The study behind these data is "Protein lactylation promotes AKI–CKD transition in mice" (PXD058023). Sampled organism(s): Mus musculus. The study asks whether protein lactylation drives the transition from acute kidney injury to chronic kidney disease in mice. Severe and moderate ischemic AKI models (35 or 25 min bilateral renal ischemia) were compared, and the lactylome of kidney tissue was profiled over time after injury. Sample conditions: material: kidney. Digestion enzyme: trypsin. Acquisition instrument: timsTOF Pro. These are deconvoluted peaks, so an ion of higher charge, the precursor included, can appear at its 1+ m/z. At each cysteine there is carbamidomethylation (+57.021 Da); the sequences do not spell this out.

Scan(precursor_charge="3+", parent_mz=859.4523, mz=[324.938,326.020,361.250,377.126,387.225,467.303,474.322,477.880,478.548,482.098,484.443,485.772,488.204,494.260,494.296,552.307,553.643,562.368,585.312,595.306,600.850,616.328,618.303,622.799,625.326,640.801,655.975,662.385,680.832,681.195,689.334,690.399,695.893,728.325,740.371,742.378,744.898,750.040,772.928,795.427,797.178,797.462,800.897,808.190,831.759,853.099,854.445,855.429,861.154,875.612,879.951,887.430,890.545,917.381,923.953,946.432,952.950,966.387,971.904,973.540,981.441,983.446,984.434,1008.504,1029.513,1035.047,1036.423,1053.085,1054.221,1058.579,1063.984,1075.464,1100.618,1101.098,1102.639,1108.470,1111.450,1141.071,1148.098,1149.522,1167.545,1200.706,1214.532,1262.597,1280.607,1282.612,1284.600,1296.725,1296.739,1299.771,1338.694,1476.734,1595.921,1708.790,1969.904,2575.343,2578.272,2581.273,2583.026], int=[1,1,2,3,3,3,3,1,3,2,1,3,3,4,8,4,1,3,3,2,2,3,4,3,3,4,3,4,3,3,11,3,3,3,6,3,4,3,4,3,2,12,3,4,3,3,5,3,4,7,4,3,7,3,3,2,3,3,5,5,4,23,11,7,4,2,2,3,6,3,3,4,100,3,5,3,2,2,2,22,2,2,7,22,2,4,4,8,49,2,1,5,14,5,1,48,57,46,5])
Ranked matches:
* TFQYQDSLPSLPVPALEESLKK(hib) (confidence 40%)
Fragment ions: y2 = 361.250, y3 = 474.322, int(PSLPV) = 494.296, y5 = 690.399, y14++ = 797.462, b8 = 983.446, y9 = 1100.618, b10-H2O = 1149.522, b10 = 1167.545, b11-H2O = 1262.597, b11 = 1280.607, y11 = 1296.739, b13 = 1476.734